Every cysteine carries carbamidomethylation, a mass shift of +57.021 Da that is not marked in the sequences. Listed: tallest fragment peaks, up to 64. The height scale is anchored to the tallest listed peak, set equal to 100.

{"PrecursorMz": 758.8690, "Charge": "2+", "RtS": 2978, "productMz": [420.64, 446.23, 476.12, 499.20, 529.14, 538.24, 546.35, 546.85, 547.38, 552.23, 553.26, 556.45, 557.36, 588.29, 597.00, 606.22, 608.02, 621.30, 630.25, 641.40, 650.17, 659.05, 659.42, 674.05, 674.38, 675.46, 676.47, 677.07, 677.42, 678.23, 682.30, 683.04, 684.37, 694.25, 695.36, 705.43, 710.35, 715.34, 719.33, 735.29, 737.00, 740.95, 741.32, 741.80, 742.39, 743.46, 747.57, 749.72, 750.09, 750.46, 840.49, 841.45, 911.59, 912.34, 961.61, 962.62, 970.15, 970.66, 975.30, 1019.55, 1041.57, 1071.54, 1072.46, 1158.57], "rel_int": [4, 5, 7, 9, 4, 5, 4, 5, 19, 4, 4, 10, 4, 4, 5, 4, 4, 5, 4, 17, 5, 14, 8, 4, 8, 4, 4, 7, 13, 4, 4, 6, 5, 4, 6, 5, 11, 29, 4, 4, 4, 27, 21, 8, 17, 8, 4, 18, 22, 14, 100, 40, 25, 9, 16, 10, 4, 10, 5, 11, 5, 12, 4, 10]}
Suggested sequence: GLSTSCAPPVATAER - 0.99
Modified residues: only the fixed ones | Elemental formula: C62H105N19O23S | Theoretical neutral mass: 1515.7351 Da | Precursor error: -7.7 ppm | Share of listed intensity explained: 43% | Backbone bonds with an ion: 8 of 14 | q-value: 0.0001 | From protein: Non-specific serine/threonine protein kinase (AB1Y20_010389, A0AB34IQY6) | Taxon: Prymnesium parvum | Measured neutral mass: 1515.723 Da | Order taken from the database: G1-L2, S3-T4, P9-V10, T12-R15
Peak annotations: 446.23 [b5], 547.38 [y5], 588.29 [b6-H2O], 659.42 [b7-H2O], 674.05 [y13 2+], 677.42 [b7], 678.23 [b7 M+1], 743.46 [y7], 750.09 [precursor-H2O 2+], 840.49 [y8], 841.45 [y8 M+1], 911.59 [y9], 970.66 [b10], 1041.57 [b11], 1071.54 [y10], 1072.46 [y10 M+1], 1158.57 [y11]

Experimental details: The material is from Prymnesium parvum. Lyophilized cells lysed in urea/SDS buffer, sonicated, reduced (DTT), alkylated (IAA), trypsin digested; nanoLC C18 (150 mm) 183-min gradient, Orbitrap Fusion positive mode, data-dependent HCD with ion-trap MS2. Conditions of this sample: strain: 12B1; material: lyophilized cell pellet; extract: tryptic peptides (urea/SDS lysate). The peptides result from digestion with trypsin. Spectra were recorded on Orbitrap Fusion using CID fragmentation. The fragment scans are low resolution (about ±0.5 m/z).